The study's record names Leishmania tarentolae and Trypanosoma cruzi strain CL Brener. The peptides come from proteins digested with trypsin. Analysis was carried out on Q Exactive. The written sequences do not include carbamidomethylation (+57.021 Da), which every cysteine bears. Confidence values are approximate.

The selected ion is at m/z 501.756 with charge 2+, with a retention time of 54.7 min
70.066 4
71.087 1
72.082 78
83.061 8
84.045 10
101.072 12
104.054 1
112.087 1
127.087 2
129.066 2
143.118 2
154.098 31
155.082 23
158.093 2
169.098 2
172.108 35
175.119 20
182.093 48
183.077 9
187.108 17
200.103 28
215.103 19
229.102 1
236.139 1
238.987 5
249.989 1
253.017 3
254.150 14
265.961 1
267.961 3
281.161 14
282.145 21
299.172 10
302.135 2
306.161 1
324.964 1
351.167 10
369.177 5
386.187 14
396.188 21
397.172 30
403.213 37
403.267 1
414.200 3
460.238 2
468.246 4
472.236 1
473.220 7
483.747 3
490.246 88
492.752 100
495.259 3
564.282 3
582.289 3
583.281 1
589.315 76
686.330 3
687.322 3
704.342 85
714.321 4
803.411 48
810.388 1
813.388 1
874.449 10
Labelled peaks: y1 +R (175.119), y2 +M (306.161), y3 +P (403.213), y4 +S (490.246), y5 +V (589.315), y6 +D (704.342), y7 +V (803.411), y8 +A (874.449), b2 +QA (200.103), b3 +V (299.172), b4 +D (414.200), y1-NH3 (158.093), y3-NH3 (386.187), y4-H2O (472.236), y4-NH3 (473.220), y6-H2O (686.330), b2-H2O (182.093), b2-NH3 (183.077), b3-H2O (281.161), b3-NH3 (282.145), b4-H2O (396.188), b4-NH3 (397.172), b5-H2O (495.259), b6-H2O (582.289), b8-H2O (810.388), a1 (101.072), a2 (172.108), p-H2O 2+ (492.752), internal VS-H2O (169.098), internal VS (187.108), internal VD (215.103), internal PM (229.102), internal DVS (302.135), Imm-P (70.066), Imm-V (72.082), Imm-Q-NH3 (84.045), Imm-M (104.054), Imm-R-NH3 (112.087)
Suggested sequence: QAVDVSPMR 99%
Mods: none
Theoretical neutral mass: 1001.4964 Da
Share of listed intensity explained: 86%
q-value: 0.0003